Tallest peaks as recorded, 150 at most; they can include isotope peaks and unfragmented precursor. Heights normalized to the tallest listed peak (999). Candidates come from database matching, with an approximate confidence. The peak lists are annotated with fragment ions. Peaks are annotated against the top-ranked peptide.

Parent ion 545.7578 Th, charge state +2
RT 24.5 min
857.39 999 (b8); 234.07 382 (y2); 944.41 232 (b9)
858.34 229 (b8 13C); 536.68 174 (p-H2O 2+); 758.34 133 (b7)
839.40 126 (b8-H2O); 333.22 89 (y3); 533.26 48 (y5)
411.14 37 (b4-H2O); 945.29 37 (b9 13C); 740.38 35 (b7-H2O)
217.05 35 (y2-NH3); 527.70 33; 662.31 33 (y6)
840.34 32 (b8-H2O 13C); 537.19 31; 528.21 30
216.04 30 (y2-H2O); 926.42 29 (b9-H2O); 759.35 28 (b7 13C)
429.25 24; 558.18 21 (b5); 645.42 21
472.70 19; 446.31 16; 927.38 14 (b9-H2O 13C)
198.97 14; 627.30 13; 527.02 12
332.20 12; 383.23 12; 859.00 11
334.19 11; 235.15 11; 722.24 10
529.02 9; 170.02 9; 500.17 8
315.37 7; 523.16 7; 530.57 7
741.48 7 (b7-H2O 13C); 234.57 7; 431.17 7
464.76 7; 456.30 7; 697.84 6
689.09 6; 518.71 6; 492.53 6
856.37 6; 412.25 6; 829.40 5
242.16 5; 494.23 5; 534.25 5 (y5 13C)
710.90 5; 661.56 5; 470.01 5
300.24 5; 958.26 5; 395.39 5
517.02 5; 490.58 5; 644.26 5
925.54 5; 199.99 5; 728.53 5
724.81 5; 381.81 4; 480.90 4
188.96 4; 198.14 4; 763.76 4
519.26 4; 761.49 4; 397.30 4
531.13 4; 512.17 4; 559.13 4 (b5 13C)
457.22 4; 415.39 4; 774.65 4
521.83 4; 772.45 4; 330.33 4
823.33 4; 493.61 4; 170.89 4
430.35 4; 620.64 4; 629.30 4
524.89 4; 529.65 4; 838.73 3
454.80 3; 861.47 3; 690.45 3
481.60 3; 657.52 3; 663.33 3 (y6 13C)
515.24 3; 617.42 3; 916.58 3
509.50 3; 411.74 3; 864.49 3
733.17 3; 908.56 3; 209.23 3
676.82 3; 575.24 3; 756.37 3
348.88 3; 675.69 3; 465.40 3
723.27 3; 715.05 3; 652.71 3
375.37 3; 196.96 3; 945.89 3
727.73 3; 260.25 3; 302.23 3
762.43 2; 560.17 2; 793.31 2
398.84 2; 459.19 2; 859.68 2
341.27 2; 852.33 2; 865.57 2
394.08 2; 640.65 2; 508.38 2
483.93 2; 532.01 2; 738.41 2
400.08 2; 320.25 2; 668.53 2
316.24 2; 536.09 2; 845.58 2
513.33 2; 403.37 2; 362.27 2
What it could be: {"EPCVESLVSQ": "secure"}
PTMs: none
Monoisotopic mass: 1089.5012 Da
Precursor error: -0.2 ppm
Matched intensity: 80%
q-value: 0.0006
Protein match: Apolipoprotein A-II (APOA2, P02652)
Location: 27-36
Organism: Homo sapiens
Specificity: one end was not made by the enzyme
Residues whose order the peaks leave open: E1-V4, S6-L7

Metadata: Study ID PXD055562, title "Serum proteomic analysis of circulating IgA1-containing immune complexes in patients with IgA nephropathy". Biological source: Homo sapiens. Enzyme: trypsin. MS used: LTQ Orbitrap Velos. Fragment m/z values are accurate only to about 0.5.